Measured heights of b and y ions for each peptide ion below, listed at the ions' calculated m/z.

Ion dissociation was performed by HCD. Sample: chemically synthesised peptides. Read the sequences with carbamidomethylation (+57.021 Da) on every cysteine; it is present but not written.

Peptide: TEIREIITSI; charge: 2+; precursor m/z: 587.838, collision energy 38
132.102; 0.49 [y1] | 219.134; 0.77 [y2] | 231.098; 0.22 [b2] | 315.166; 0.06 [b5(2+)] | 320.182; 0.07 [y3] | 344.182; 0.03 [b3]
371.708; 0.03 [b6(2+)] | 478.774; 0.02 [b8(2+)] | 500.283; 0.17 [b4] | 629.325; 0.62 [b5] | 742.409; 1.00 [b6] | 831.493; 0.04 [y7]
855.493; 0.52 [b7] | 944.578; 0.09 [y8] | 956.541; 0.18 [b8] | 1043.573; 0.09 [b9]

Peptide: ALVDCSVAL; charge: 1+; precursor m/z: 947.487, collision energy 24
185.128; 0.03 [b2] | 284.197; 0.03 [b3] | 389.239; 0.01 [y4] | 399.224; 0.09 [b4] | 549.270; 0.10 [y5] | 559.254; 0.22 [b5]
646.286; 0.60 [b6] | 664.297; 0.11 [y6] | 745.355; 1.00 [b7] | 763.365; 0.08 [y7] | 816.392; 0.91 [b8]

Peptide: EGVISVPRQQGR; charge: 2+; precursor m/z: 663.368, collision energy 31
175.119; 0.17 [y1] | 187.071; 0.17 [b2] | 232.140; 0.03 [y2] | 286.140; 0.38 [b3] | 360.199; 0.05 [y3] | 371.209; 0.09 [y6(2+)]
399.224; 0.06 [b4] | 420.744; 0.08 [y7(2+)] | 464.260; 0.08 [y8(2+)] | 486.256; 0.05 [b5] | 488.258; 0.06 [y4] | 520.802; 0.08 [y9(2+)]
585.324; 0.05 [b6] | 598.847; 1.00 [y11(2+)] | 682.377; 0.03 [b7] | 741.411; 0.14 [y6] | 838.478; 0.05 [b8] | 927.512; 0.06 [y8]
1151.617; 0.12 [b11]

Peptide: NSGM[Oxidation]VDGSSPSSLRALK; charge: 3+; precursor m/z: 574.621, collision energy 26
147.113; 0.06 [y1] | 202.082; 0.32 [b2] | 259.104; 0.08 [b3] | 406.139; 0.12 [b4] | 436.272; 0.22 [y8(2+)] | 479.788; 0.09 [y9(2+)]
505.208; 0.04 [b5] | 523.304; 0.03 [y10(2+)] | 551.814; 0.40 [y11(2+)] | 600.419; 0.01 [y5] | 609.328; 0.90 [y12(2+)] | 620.234; 0.02 [b6]
658.862; 0.83 [y13(2+)] | 687.451; 0.03 [y6] | 732.380; 0.27 [y14(2+)] | 760.891; 1.00 [y15(2+)] | 774.483; 0.04 [y7] | 788.375; 0.02 [b16(2+)]
804.406; 0.20 [y16(2+)] | 871.536; 0.15 [y8] | 1102.621; 0.03 [y11] | 1217.648; 0.02 [y12]

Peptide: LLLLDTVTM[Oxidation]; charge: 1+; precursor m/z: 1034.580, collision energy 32
166.053; 0.16 [y1] | 227.175; 1.00 [b2] | 267.101; 1.00 [y2] | 340.259; 0.88 [b3] | 366.169; 0.08 [y3] | 453.344; 0.11 [b4]
467.217; 0.09 [y4] | 568.370; 0.11 [b5] | 582.244; 0.04 [y5] | 669.418; 0.21 [b6]

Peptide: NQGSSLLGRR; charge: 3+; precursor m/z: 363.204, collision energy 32
175.119; 0.38 [y1] | 194.624; 0.10 [y3(2+)] | 243.109; 0.06 [b2] | 251.166; 0.34 [y4(2+)] | 307.708; 0.52 [y5(2+)] | 351.224; 0.86 [y6(2+)]
388.242; 0.15 [y3] | 394.741; 0.67 [y7(2+)] | 423.251; 1.00 [y8(2+)] | 487.281; 0.10 [y9(2+)] | 501.326; 0.13 [y4] | 614.410; 0.02 [y5]
701.442; 0.02 [y6]

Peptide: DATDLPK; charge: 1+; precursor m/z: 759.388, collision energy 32
147.113; 0.08 [y1] | 187.071; 0.19 [b2] | 244.166; 1.00 [y2] | 288.119; 0.07 [b3] | 357.250; 0.19 [y3] | 403.146; 0.41 [b4]
472.277; 0.06 [y4] | 516.230; 0.11 [b5]

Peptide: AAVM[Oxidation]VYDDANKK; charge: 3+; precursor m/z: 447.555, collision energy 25
143.081; 0.32 [b2] | 147.113; 0.03 [y1] | 230.648; 0.06 [y4(2+)] | 242.150; 0.07 [b3] | 275.208; 0.02 [y2] | 288.161; 0.09 [y5(2+)]
345.674; 0.03 [y6(2+)] | 389.185; 0.08 [b4] | 389.251; 0.04 [y3] | 427.206; 0.12 [y7(2+)] | 460.288; 0.06 [y4] | 476.740; 0.24 [y8(2+)]
488.254; 0.06 [b5] | 550.258; 0.87 [y9(2+)] | 575.315; 0.09 [y5] | 599.792; 1.00 [y10(2+)] | 635.311; 0.36 [y11(2+)] | 690.342; 0.16 [y6]
853.405; 0.21 [y7] | 952.473; 0.16 [y8] | 1099.509; 0.02 [y9]

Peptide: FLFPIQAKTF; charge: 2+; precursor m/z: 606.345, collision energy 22
166.086; 0.21 [y1] | 261.160; 0.76 [b2] | 267.134; 0.09 [y2] | 395.229; 0.03 [y3] | 402.734; 0.18 [y7(2+)] | 408.228; 0.33 [b3]
466.266; 0.04 [y4] | 476.269; 0.77 [y8(2+)] | 523.805; 0.07 [b9(2+)] | 594.325; 0.06 [y5] | 618.365; 0.02 [b5] | 707.409; 0.03 [y6]
746.424; 0.03 [b6] | 804.461; 1.00 [y7] | 817.461; 0.03 [b7] | 945.556; 0.04 [b8] | 951.530; 0.56 [y8] | 1046.603; 0.06 [b9]
1064.614; 0.03 [y9]

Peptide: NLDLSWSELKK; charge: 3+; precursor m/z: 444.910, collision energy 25
147.113; 0.05 [y1] | 194.650; 0.01 [y3(2+)] | 228.134; 0.14 [b2] | 275.208; 0.03 [y2] | 302.687; 0.07 [y5(2+)] | 343.161; 0.03 [b3]
388.292; 0.05 [y3] | 395.727; 0.14 [y6(2+)] | 439.243; 0.47 [y7(2+)] | 495.785; 0.34 [y8(2+)] | 517.334; 0.06 [y4] | 553.298; 1.00 [y9(2+)]
604.366; 0.17 [y5] | 609.840; 0.24 [y10(2+)] | 790.446; 0.09 [y6] | 877.478; 0.16 [y7]

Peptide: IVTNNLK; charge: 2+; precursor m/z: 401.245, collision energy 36
147.113; 0.29 [y1] | 213.160; 0.22 [b2] | 260.197; 0.42 [y2] | 374.240; 0.47 [y3] | 488.283; 0.29 [y4] | 542.293; 0.09 [b5]
589.330; 1.00 [y5] | 688.399; 0.33 [y6]

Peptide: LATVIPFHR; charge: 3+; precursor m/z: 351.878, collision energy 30
175.119; 0.21 [y1] | 185.128; 0.10 [b2] | 230.127; 0.01 [y3(2+)] | 278.653; 0.24 [y4(2+)] | 286.176; 0.03 [b3] | 312.178; 0.10 [y2]
335.195; 0.03 [y5(2+)] | 459.246; 0.12 [y3] | 556.299; 1.00 [y4] | 669.383; 0.19 [y5] | 768.452; 0.07 [y6]